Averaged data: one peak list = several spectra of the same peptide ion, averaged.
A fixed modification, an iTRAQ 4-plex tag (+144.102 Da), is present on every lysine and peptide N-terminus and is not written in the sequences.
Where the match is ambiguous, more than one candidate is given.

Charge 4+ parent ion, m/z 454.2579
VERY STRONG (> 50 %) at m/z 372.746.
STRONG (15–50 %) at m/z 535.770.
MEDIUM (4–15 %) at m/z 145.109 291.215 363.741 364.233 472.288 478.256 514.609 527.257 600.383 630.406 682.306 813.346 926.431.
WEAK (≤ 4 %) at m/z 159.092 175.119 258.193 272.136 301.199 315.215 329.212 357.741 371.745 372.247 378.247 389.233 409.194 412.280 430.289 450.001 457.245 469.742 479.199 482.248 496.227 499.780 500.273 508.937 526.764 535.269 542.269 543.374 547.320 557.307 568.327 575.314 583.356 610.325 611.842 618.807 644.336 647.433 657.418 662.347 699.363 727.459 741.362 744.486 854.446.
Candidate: LMWSHRDPSLRK
Assignment confidence: 99%
Mods: only the fixed ones
Elemental formula: C75[13C]6H132N24[15N]2O19S
Assignments:
  145.109 whole tag
  159.092 imm W
  258.193 b1+
  272.136 RD internal
  291.215 y1+
  315.215 y4-H2O++
  363.741 y5-H2O++
  364.233 y5-NH3++
  372.746 y5++
  389.233 b2+
  409.194 HRD internal
  430.289 y2-NH3+
  450.001 parent-NH3++++
  469.742 b6-NH3++
  478.256 b6++
  496.227 SHRD internal
  526.764 b7-H2O++
  527.257 b7-NH3++
  535.770 b7++
  543.374 y3-NH3+
  547.320 a3+
  557.307 b3-H2O+
  568.327 y8-NH3++
  575.314 b3+
  611.842 y9-NH3++
  618.807 b9-H2O++
  630.406 y4-NH3+
  644.336 b4-H2O+
  647.433 y4+
  662.347 b4+
  727.459 y5-NH3+
  744.486 y5+

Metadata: Organism(s): Plasmodium falciparum. Frag. method: HCD.